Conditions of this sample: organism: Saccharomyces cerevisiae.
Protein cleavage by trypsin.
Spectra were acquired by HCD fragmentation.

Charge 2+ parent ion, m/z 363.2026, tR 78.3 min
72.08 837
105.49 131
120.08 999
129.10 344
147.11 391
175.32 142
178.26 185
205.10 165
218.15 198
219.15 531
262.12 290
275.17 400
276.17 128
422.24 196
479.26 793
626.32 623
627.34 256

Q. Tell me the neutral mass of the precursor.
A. 724.391 Da, i.e. (m/z − 1.00728) × 2.

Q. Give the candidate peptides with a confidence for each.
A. VFGFGAK [99%]

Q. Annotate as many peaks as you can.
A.
imm V	72.08
imm F	120.08
y1-H2O	129.10
y1	147.11
int FG	205.10
y2	218.15
a2	219.15
int GFG	262.12
y3	275.17
a3	276.17
y4	422.24
y5	479.26
y6	626.32

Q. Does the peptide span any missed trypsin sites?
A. No.

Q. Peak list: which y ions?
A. y1, y2, y3, y4, y5 and y6.